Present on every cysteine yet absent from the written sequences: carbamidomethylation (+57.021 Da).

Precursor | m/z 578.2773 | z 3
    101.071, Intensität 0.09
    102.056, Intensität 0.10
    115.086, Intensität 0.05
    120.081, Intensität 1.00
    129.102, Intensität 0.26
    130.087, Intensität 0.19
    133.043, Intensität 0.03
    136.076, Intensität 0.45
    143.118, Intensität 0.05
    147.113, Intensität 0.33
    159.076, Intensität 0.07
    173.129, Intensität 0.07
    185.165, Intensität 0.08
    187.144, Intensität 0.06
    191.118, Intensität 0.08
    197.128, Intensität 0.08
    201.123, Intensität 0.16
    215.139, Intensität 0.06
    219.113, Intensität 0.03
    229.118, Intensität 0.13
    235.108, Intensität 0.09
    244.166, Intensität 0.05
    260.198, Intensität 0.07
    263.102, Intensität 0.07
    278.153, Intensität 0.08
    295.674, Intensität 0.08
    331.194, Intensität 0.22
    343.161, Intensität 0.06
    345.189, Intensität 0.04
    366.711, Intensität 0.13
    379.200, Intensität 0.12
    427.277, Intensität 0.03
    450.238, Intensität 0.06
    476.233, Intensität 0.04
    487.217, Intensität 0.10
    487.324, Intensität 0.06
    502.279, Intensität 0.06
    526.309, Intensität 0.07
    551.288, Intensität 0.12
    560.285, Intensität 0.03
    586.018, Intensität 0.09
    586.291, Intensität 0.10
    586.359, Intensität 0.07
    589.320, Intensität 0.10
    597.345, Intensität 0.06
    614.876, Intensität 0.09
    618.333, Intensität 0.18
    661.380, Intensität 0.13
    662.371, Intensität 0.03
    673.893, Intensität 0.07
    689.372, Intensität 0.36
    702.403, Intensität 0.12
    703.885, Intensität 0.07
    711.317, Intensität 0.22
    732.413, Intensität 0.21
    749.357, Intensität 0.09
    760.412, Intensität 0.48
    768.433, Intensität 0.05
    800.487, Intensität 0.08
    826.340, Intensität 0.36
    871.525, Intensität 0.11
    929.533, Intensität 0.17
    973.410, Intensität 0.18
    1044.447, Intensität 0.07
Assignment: GARGLYAAFDCTATMK (99%)
Mods: only the fixed ones | Formula: C74H117N21O23S2 | Mass error: +1.6 ppm | Share of listed intensity explained: 62% | Bonds covered: 10 of 15 | Taxon: Homo sapiens | Neutral mass: 1731.810 Da
Peak labels:
    101.071, Intensität 0.09 "a2"
    102.056, Intensität 0.10 "unassigned"
    115.086, Intensität 0.05 "unassigned"
    120.081, Intensität 1.00 "Imm-F"
    129.102, Intensität 0.26 "y1-H2O"
    130.087, Intensität 0.19 "y1-NH3"
    133.043, Intensität 0.03 "Imm-C(cam)"
    136.076, Intensität 0.45 "Imm-Y"
    143.118, Intensität 0.05 "unassigned"
    147.113, Intensität 0.33 "y1"
    159.076, Intensität 0.07 "unassigned"
    173.129, Intensität 0.07 "unassigned"
    185.165, Intensität 0.08 "unassigned"
    187.144, Intensität 0.06 "unassigned"
    191.118, Intensität 0.08 "int AF-CO"
    197.128, Intensität 0.08 "unassigned"
    201.123, Intensität 0.16 "unassigned"
    215.139, Intensität 0.06 "unassigned"
    219.113, Intensität 0.03 "int AF"
    229.118, Intensität 0.13 "unassigned"
    235.108, Intensität 0.09 "int YA"
    244.166, Intensität 0.05 "unassigned"
    260.198, Intensität 0.07 "unassigned"
    263.102, Intensität 0.07 "int FD"
    278.153, Intensität 0.08 "y2"
    295.674, Intensität 0.08 "unassigned"
    331.194, Intensität 0.22 "unassigned"
    343.161, Intensität 0.06 "unassigned"
    345.189, Intensität 0.04 "b7++"
    366.711, Intensität 0.13 "unassigned"
    379.200, Intensität 0.12 "y3"
    427.277, Intensität 0.03 "unassigned"
    450.238, Intensität 0.06 "y4"
    476.233, Intensität 0.04 "unassigned"
    487.217, Intensität 0.10 "unassigned"
    487.324, Intensität 0.06 "unassigned"
    502.279, Intensität 0.06 "unassigned"
    526.309, Intensität 0.07 "unassigned"
    551.288, Intensität 0.12 "y5"
    560.285, Intensität 0.03 "unassigned"
    586.018, Intensität 0.09 "unassigned"
    586.291, Intensität 0.10 "unassigned"
    586.359, Intensität 0.07 "unassigned"
    589.320, Intensität 0.10 "unassigned"
    597.345, Intensität 0.06 "unassigned"
    614.876, Intensität 0.09 "unassigned"
    618.333, Intensität 0.18 "b6"
    661.380, Intensität 0.13 "a7"
    662.371, Intensität 0.03 "unassigned"
    673.893, Intensität 0.07 "unassigned"
    689.372, Intensität 0.36 "b7"
    702.403, Intensität 0.12 "unassigned"
    703.885, Intensität 0.07 "unassigned"
    711.317, Intensität 0.22 "y6"
    732.413, Intensität 0.21 "a8"
    749.357, Intensität 0.09 "unassigned"
    760.412, Intensität 0.48 "b8"
    768.433, Intensität 0.05 "unassigned"
    800.487, Intensität 0.08 "unassigned"
    826.340, Intensität 0.36 "y7"
    871.525, Intensität 0.11 "unassigned"
    929.533, Intensität 0.17 "unassigned"
    973.410, Intensität 0.18 "y8"
    1044.447, Intensität 0.07 "y9"

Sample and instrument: Biological source: Homo sapiens. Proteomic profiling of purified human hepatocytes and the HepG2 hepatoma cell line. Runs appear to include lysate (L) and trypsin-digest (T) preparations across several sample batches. Recorded for this sample: method: Q Exactive, LC-MS/MS. Fragmentation | HCD.